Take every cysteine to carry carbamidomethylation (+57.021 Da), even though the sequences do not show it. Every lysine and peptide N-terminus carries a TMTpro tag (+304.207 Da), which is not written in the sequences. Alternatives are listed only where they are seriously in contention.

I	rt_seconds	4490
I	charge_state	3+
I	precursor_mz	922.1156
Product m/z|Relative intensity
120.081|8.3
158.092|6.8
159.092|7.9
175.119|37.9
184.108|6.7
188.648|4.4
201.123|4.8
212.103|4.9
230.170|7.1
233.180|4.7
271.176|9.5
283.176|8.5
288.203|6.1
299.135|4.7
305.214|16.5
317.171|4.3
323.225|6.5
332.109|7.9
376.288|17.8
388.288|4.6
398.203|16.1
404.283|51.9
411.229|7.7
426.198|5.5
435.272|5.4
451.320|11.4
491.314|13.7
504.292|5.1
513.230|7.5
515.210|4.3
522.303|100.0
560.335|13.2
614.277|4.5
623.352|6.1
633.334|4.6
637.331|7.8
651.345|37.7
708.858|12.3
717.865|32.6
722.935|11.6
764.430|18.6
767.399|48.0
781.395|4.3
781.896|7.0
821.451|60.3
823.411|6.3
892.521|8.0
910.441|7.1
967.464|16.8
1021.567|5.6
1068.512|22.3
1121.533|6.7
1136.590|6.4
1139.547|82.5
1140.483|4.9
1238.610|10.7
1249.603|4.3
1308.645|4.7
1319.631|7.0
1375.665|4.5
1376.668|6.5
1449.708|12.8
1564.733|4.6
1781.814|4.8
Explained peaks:
mz,ion
120.081,immonium F
158.092,y1-NH3
159.092,immonium W
175.119,y1
201.123,int(VT)
271.176,y2-NH3
288.203,y2
305.214,cleaved tag
332.109,int(TDD)
376.288,a1
404.283,b1
435.272,y3
491.314,b2
504.292,y4-H2O
522.303,y4
623.352,a3
633.334,b3-H2O
637.331,y5
651.345,b3
764.430,b4
821.451,b5
823.411,y6
910.441,y7
967.464,y8
1021.567,b7
1068.512,y9
1121.533,y10-H2O
1136.590,b8
1139.547,y10
1238.610,y11
1308.645,b10
1449.708,y14-CH4SO
1564.733,y15-CH4SO
Sequences that fit: {"VSCLGVTDDGM(ox)AVATGSWDSFLR": 0.99}
Monoisotopic mass: 2763.3169 Da
Error: +2.9 ppm
Bond coverage: 19 of 22
Protein match: Guanine nucleotide-binding protein subunit beta-4 (Gnb4, O35353)
Taxon: Rattus norvegicus
Measured neutral mass: 2763.325 Da

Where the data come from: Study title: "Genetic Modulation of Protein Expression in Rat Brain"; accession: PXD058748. Sample source (organism): Rattus norvegicus. The protease used was trypsin. Instrument: Orbitrap Fusion, HCD.